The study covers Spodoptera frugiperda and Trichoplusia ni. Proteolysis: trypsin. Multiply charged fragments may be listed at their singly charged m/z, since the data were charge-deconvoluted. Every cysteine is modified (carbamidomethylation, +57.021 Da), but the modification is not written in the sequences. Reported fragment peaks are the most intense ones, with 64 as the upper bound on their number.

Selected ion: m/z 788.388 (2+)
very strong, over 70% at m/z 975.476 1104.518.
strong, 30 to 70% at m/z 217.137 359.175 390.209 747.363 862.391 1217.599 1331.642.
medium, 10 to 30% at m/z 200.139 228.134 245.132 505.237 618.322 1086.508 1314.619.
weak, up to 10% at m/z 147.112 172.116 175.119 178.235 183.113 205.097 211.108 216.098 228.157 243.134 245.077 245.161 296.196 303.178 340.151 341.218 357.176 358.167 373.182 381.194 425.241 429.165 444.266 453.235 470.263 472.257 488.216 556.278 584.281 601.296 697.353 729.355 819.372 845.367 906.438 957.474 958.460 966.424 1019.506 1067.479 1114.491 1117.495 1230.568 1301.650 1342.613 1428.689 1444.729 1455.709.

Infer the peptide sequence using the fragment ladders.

Since the precursor at m/z 788.388 has charge 2+, its neutral mass is 1574.761 Da.

The y series goes from the C-terminus, and its starting value is water plus a proton (19.018):
y1 175.119: +156.101 = R
y2 303.178: +128.059 = Q
y3 390.209: +87.031 = S
y4 505.237: +115.028 = D
y5 618.322: +113.085 = L/I
y6 747.363: +129.041 = E
y7 862.391: +115.028 = D
y8 975.476: +113.085 = L/I
y9 1104.518: +129.042 = E
y10 1217.599: +113.081 = L/I
y11 1331.642: +114.043 = N
y12 1444.729: +113.087 = L/I
Spacing between the final y ion and MH+: 131.04 = M

b series, N-terminal end first, starting from the mass of a proton (1.007):
b2 245.132: +244.125 = a gap (could be F + P, or L/I + M, in either order)
b3 359.175: +114.043 = N
b4 472.257: +113.082 = L/I
b5 601.296: +129.039 = E
b 958.460: +357.164 = a gap, not read here

Answer: the peptide is MLNLELDEIDSQR, with calculated mass 1574.761 Da. Note that the steps do not separate L from I.

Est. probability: 99%
Fragment ions:
ion	m/z
y1	175.119
y2	303.178
y3	390.209
y4	505.237
y5	618.322
y6	747.363
y7	862.391
y8	975.476
y9	1104.518
y10	1217.599
y11	1331.642
y12	1444.729
b2	245.132
b3	359.175
b4	472.257
b5	601.296
b8	958.460
y3-NH3	373.182
y4-NH3	488.216
y6-H2O	729.355
y7-NH3	845.367
y9-H2O	1086.508
y11-NH3	1314.619
b5-NH3	584.281
b6-NH3	697.353
a2	217.137
a4	444.266
internal LN-CO	200.139
internal SQ	216.098
internal LN	228.134
internal LE	243.134
internal DE	245.077
internal LNL	341.218
internal NLE	357.176
internal LNLE	470.263